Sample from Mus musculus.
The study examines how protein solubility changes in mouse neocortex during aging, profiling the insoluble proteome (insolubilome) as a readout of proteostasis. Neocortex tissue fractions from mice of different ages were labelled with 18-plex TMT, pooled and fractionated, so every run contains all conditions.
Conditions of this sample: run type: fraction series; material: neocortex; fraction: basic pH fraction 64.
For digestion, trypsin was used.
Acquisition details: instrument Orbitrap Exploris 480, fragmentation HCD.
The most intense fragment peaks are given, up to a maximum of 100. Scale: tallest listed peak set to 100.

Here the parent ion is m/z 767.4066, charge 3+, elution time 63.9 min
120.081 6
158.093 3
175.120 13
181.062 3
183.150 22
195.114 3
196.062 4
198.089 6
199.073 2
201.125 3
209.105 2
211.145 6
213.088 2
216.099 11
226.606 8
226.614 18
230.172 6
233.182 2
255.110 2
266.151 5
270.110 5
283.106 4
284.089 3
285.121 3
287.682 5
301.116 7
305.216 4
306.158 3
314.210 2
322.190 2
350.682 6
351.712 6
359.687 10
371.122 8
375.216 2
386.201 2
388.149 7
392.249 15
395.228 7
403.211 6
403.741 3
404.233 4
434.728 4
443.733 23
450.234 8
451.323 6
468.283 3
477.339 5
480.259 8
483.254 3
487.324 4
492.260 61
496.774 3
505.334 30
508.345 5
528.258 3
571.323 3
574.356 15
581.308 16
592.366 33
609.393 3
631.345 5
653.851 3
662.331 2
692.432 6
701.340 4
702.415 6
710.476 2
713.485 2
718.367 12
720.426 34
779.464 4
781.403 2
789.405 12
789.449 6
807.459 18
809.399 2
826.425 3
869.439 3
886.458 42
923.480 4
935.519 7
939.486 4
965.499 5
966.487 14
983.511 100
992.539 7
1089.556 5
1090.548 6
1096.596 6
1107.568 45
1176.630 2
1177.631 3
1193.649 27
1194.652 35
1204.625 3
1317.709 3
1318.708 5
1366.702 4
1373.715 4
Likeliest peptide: [TMTpro]-SLSQSQGDPLPPAHTGTFR (99%)
Modified residues: a TMTpro tag on the N-terminus
Formula: C94[13C]7H159N27[15N]2O32
Monoisotopic mass: 2299.1881 Da
Mass error: +4.3 ppm
Bonds covered: 18 of 18
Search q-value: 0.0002
From protein: Catenin delta-2 (Ctnnd2, O35927)
Observed mass: 2299.198 Da
Stretches of unproven order: none
Ion assignments:
  175.120 y1
  322.190 y2
  480.259 y4
  581.308 y5
  718.367 y6
  359.687 y6^2
  789.405 y7
  886.458 y8
  443.733 y8^2
  983.511 y9
  492.260 y9^2
  1096.596 y10
  1193.649 y11
  392.249 b1
  505.334 b2
  592.366 b3
  720.426 b4
  807.459 b5
  935.519 b6
  992.539 b7
  1107.568 b8
  1204.625 b9
  1317.709 b10
  939.486 b16^2
  158.093 y1-NH3
  701.340 y6-NH3
  350.682 y6-H2O^2
  386.201 y7-H2O^2
  869.439 y8-NH3
  434.728 y8-H2O^2
  965.499 y9-H2O
  966.487 y9-NH3
  483.254 y9-H2O^2
  1176.630 y11-NH3
  487.324 b2-H2O
  574.356 b3-H2O
  702.415 b4-H2O
  789.449 b5-H2O
  1089.556 b8-H2O
  1090.548 b8-NH3
  477.339 a2
  692.432 a4
  779.464 a5
  183.150 int PL-CO
  195.114 int PP
  198.089 int SQ-H2O
  201.125 int LS
  209.105 int AH
  211.145 int PL
  213.088 int DP
  216.099 int SQ
  266.151 int PPA
  270.110 int GDP
  301.116 int QGD
  306.158 int PAH
  388.149 int SQGD
  403.211 int PPAH
  120.081 imm(F)
  305.216 tag ion
  1177.631 y11-NH3 13C
  1194.652 y11 13C